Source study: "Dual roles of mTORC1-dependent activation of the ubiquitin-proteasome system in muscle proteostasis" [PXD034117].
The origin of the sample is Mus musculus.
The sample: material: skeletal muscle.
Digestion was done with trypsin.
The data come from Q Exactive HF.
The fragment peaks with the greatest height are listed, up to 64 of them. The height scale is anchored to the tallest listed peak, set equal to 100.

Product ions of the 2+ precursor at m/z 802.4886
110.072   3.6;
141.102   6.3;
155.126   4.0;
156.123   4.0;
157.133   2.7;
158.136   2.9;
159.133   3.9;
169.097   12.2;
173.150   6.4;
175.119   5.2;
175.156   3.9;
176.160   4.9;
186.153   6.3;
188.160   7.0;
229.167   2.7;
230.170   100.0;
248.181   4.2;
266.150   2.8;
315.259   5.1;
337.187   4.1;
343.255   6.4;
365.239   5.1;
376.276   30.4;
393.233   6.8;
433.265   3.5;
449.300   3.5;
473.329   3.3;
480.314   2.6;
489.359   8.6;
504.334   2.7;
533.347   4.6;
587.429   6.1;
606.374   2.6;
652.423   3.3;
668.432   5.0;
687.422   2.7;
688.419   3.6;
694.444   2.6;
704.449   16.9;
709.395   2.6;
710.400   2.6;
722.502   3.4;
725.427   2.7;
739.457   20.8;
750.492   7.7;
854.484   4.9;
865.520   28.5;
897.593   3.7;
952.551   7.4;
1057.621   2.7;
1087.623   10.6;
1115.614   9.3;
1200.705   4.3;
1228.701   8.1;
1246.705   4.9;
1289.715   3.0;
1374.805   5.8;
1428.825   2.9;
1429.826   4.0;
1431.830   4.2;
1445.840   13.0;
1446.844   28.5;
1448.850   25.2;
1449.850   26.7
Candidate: (tmt)-YK(tmt)DSYLK(tmt)
Match confidence: very high
PTMs: a TMT 6/10/11-plex tag on the N-terminus, a TMT 6/10/11-plex tag on K2 and a TMT 6/10/11-plex tag on K7; Calculated mass: 1602.9590 Da; Mass error: +2.3 ppm; Explained intensity: 48%; Source protein: Nebulin (Neb, A0A571BF58); Position in protein: 417-423; Organism: Mus musculus; Neutral mass: 1602.963 Da; Stretches of unproven order: none
Peak assignments: 230.17 = intact tag; 376.28 = y1; 865.52 = b3; 739.46 = y4; 1087.62 = a5; 1115.61 = b5; 489.36 = y2; 1228.70 = b6; 750.49 = b2; 952.55 = b4; 393.23 = b1; 365.24 = a1; 854.48 = y5; 1200.71 = a6; 722.50 = a2; 652.42 = y3; 606.37 = y6(2+)